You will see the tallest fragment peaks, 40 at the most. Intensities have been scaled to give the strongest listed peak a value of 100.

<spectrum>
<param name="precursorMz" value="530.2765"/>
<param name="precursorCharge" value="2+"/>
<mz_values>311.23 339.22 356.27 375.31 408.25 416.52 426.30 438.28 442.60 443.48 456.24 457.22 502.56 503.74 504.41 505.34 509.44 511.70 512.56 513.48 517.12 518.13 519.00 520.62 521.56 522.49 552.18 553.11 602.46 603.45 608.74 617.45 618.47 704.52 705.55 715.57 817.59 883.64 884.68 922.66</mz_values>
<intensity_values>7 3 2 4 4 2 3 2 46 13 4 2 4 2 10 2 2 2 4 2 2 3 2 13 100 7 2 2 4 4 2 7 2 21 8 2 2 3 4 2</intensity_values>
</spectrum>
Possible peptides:
* QGGISLEEAR | 0.99
Mods: none
Chemical formula: C43H74N14O17
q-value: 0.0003
Peak labels: {"precursor-H2O(2+)": 521.56, "y6": 704.52, "y4": 504.41, "y6 13C": 705.55, "y5": 617.45, "y3": 375.31, "b5-NH3": 426.30, "b4-NH3": 339.22, "y7": 817.59, "b4": 356.27, "y5 13C": 618.47, "y4 13C": 505.34}

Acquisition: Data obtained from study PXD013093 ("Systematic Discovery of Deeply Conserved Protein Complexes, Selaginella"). The biological material was derived from Selaginella moellendorffii. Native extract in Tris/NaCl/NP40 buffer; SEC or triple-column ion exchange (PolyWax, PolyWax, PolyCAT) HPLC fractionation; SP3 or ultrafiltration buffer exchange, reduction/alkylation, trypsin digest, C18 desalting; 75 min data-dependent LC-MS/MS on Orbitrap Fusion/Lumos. Sample conditions: run type: fraction series; material: green tissue; extract: native protein extract, size exclusion chromatography; fraction: SEC fraction 06. Proteins were digested with trypsin. The peptides were measured on Orbitrap Fusion Lumos. Expect fragment mass errors of up to 0.5 m/z.